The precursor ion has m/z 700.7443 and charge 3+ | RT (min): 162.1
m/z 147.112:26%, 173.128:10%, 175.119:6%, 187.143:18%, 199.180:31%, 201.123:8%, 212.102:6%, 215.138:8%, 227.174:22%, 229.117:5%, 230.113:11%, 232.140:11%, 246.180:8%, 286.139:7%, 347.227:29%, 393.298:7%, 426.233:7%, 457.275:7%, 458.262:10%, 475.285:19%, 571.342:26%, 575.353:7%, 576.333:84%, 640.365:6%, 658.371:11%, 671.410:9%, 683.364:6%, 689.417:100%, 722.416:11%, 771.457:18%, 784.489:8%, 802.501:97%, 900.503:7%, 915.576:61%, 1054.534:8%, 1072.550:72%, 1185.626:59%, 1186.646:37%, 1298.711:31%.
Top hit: KVETISLEDGLLLLTQTVK
Estimated confidence: firm, 99%
Mods: none; Molecular formula: C94H166N22O31; Explained intensity: 90%; Bonds covered: 14 of 18; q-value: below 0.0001; Protein: AP-2 complex subunit alpha (APL3, P38065); Protein's organism: Saccharomyces cerevisiae; Residues whose order the peaks leave open: K1-T4, D9-G10
Annotation: 147.112 [y1]; 173.128 [internal-IS-CO]; 187.143 [internal-TI-CO]; 199.180 [internal-LL-CO]; 201.123 [internal-IS]; 212.102 [internal-TQ-H2O]; 215.138 [internal-TI]; 227.174 [internal-LL]; 229.117 [internal-VE]; 230.113 [internal-TQ]; 246.180 [y2]; 286.139 [internal-DGL]; 347.227 [y3]; 457.275 [y4-H2O]; 458.262 [b4]; 475.285 [y4]; 571.342 [b5]; 576.333 [y5]; 640.365 [b6-H2O]; 658.371 [b6]; 671.410 [y6-H2O]; 689.417 [y6]; 771.457 [b7]; 784.489 [y7-H2O]; 802.501 [y7]; 900.503 [b8]; 915.576 [y8]; 1054.534 [b10-H2O]; 1072.550 [b10]; 1185.626 [b11]; 1298.711 [b12]

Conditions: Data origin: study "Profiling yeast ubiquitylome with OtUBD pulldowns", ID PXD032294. Sample origin: Saccharomyces cerevisiae. Experimental condition: material: whole cell lysate, affinity pulldown eluate; medium: YPD; time: mid-exponential phase. Digestion enzyme: trypsin. Acquisition was done on Q Exactive.